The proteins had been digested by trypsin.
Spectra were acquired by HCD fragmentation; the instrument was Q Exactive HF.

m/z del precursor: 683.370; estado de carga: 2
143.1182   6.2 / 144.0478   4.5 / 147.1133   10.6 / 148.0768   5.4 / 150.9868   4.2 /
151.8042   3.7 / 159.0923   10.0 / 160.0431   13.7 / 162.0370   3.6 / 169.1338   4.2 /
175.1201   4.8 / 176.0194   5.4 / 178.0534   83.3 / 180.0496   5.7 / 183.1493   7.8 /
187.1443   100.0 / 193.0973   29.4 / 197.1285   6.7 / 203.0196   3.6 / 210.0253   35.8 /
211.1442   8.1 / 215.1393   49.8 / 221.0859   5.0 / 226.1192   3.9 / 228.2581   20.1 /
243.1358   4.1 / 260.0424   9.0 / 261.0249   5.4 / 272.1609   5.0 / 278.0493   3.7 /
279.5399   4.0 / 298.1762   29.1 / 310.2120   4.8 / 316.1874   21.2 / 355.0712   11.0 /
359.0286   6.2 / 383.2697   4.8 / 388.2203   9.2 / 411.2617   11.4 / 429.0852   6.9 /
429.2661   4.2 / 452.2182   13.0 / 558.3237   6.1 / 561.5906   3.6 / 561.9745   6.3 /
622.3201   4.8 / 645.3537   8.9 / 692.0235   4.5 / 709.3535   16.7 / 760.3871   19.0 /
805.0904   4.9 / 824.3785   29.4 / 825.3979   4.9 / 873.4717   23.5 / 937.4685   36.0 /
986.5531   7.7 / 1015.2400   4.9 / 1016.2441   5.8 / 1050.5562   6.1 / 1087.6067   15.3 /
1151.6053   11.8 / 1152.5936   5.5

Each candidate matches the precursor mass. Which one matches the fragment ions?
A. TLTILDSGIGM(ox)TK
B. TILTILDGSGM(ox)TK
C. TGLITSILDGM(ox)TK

Which one? A, TLTILDSGIGM(ox)TK. Matching b and y ions: 11 for A, 7 for B and 3 for C.

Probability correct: 99%
Peaks accounted for:
187.1443  a2
215.1393  b2
937.4685  y9
824.3785  y8
298.1762  b3-H2O
873.4717  y9-CH4SO
316.1874  b3
760.3871  y8-CH4SO
709.3535  y7
1087.6067  y11-CH4SO
452.2182  y4
1151.6053  y11
411.2617  b4-H2O
147.1133  y1
388.2203  y4-CH4SO
645.3537  y7-CH4SO
986.5531  y10-CH4SO
197.1285  b2-H2O
558.3237  y6-CH4SO
1050.5562  y10
622.3201  y6
429.2661  b4